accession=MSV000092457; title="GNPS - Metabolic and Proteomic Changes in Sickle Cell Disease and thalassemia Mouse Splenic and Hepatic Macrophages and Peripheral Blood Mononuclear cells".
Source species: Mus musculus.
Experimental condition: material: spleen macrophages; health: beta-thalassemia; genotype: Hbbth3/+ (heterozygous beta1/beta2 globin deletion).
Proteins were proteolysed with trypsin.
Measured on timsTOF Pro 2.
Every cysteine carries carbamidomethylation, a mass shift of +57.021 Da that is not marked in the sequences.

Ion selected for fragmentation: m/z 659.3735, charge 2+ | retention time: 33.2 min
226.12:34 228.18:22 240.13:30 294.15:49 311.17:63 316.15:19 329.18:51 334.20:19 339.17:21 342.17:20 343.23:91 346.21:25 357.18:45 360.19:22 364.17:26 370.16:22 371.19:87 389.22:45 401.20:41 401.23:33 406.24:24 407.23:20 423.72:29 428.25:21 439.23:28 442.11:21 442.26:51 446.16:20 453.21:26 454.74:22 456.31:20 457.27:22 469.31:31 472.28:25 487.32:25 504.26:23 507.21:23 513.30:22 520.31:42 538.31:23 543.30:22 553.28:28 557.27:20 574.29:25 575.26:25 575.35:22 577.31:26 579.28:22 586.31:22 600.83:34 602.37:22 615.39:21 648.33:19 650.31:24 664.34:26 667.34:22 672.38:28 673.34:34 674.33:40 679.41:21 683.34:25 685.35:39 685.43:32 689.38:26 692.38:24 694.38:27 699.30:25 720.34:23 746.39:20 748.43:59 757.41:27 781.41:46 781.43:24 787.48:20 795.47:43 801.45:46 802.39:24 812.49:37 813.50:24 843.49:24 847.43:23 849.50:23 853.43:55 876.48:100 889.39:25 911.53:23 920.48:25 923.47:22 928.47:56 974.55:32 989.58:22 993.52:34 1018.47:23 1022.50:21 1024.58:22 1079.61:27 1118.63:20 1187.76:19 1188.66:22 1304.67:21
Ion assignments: {"294.15": "y2 +M(ox)K", "407.23": "y3 +L", "520.31": "y4 +L", "748.43": "y6 +DI", "876.48": "y7 +Q", "989.58": "y8 +I", "329.18": "b3 +LSQ", "442.26": "b4 +I", "685.35": "b6 +QD", "911.53": "b8 +IL", "389.22": "y3-H2O", "812.49": "y7-CH4SO", "311.17": "b3-H2O", "667.34": "b6-H2O", "781.41": "b7-NH3"}
Sequence: LSQIQDILLM(ox)K
Assignment confidence: 99%
Alternative assignments: nothing close
Elemental formula: C58H104N14O18S; Theoretical neutral mass: 1316.7374 Da; Error: -3.7 ppm; Intensity explained: 22%; Bond coverage: 7 of 10; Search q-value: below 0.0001; From protein: Nesprin-1 (Syne1, Q6ZWR6); Residues: 2662-2672